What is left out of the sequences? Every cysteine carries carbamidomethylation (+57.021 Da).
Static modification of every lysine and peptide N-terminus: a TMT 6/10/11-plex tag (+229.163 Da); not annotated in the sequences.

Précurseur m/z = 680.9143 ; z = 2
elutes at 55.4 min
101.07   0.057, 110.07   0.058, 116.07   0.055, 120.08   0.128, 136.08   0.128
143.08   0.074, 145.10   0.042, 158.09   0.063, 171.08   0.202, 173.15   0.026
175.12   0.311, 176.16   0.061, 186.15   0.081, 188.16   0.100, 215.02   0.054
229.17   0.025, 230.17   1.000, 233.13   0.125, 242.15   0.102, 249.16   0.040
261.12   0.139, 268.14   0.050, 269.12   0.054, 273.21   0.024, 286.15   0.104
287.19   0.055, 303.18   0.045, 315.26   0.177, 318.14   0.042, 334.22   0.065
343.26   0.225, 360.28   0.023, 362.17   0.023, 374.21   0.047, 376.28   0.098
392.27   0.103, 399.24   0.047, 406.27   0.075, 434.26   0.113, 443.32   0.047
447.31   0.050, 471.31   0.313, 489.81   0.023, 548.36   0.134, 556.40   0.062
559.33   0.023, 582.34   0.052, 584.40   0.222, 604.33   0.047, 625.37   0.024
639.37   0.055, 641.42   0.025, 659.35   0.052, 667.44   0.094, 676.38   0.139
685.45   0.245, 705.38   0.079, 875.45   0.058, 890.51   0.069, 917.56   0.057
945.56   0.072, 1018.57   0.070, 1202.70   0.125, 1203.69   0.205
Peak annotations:
- imm. Q, 101.07
- imm. Y, 136.08
- y1-NH3, 158.09
- y1, 175.12
- tag ion, 230.17
- y2-NH3, 286.15
- y2, 303.18
- a1, 315.26
- b1, 343.26
- int TPY, 362.17
- int PYI, 374.21
- y3-NH3, 399.24
- a2, 443.32
- b2, 471.31
- a3, 556.40
- b3, 584.40
- y5-NH3, 659.35
- b4-H2O, 667.44
- y5, 676.38
- b4, 685.45
- y7, 890.51
- a6, 917.56
- b6, 945.56
- y8, 1018.57
Candidates, best first: {"LQLTPYIQR": 0.99}
Modifications: only the fixed ones
Theoretical neutral mass: 1359.8077 Da
Mass error: +4.6 ppm
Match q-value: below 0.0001
Protein's organism: Mus musculus

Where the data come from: The sample was obtained from Mus musculus. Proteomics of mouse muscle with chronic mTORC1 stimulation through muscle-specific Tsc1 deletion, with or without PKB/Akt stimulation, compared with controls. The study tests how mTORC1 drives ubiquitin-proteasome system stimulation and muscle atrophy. Recorded for this sample: material: skeletal muscle. Protein digestion was performed with trypsin. Data were collected on Q Exactive HF.